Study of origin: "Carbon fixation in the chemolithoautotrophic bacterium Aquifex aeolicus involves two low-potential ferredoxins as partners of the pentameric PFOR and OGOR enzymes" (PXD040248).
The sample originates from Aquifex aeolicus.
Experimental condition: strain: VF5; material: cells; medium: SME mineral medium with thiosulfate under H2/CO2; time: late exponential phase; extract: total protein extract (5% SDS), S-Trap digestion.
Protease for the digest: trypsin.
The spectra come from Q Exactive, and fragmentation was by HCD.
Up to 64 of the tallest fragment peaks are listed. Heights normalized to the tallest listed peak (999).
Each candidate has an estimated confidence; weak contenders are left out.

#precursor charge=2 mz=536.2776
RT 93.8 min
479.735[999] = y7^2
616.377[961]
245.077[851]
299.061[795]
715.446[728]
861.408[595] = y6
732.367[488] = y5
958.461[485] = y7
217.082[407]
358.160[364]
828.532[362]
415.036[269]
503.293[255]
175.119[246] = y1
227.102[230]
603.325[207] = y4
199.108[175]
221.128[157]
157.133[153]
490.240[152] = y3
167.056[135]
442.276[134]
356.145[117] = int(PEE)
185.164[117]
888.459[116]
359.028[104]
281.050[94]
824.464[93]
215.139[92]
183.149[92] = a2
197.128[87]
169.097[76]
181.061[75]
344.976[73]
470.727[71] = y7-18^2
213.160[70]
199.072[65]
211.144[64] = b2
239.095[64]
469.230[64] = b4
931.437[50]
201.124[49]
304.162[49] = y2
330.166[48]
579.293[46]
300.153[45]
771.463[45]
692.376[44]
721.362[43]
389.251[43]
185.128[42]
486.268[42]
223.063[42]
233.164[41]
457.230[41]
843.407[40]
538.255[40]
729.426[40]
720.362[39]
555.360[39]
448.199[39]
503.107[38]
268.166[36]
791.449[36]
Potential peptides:
  IPEELWER - 99%
Modified residues: none | Chemical formula: C49H74N12O15 | Monoisotopic mass: 1070.5397 Da | Share of listed intensity explained: 31% | Bond coverage: 7 of 7 | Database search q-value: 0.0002 | From protein: Probable inorganic carbon transporter subunit DabA (dabA, O67026) | Location: 242-249 | Taxon: Aquifex aeolicus | Precursor neutral mass: 1070.541 Da | Order taken from the database: none